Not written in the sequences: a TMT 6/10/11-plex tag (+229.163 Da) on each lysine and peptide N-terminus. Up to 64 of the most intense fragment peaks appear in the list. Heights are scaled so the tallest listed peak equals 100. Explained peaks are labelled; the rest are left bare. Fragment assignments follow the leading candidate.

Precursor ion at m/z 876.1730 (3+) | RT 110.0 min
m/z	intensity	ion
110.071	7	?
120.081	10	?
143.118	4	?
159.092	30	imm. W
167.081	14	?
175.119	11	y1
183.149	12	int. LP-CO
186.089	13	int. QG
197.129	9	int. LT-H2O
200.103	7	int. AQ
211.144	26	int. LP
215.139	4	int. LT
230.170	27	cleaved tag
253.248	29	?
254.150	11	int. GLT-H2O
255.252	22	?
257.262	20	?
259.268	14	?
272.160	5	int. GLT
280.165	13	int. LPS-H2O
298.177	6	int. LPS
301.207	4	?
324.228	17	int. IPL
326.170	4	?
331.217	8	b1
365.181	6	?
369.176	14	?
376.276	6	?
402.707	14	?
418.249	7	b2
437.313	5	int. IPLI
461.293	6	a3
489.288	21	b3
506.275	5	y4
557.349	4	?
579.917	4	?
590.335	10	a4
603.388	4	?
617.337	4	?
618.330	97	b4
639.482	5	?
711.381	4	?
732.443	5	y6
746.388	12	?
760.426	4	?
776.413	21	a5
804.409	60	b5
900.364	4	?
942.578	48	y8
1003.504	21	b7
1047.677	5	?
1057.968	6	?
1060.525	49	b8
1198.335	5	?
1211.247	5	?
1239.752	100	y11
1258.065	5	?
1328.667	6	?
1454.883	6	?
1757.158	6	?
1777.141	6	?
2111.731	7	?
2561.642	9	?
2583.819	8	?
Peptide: TSAEWAQGLTLPSIPLILSMLR
Match confidence: highly likely
Next best: none close
Mods: only the fixed ones
Calculated monoisotopic mass: 2625.4767 Da
Mass error: +7.8 ppm
Cleavages seen: 12 of 21
Protein match: Auxin transport protein BIG (KIW84_036161, A0A9D4Y3L3)
Residues: 4549-4570
Measured neutral mass: 2625.497 Da

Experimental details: Biological source: Lathyrus oleraceus subsp. oleraceus. Sample conditions: material: seed protein isolate. Protease: trypsin. These spectra were measured on Q Exactive.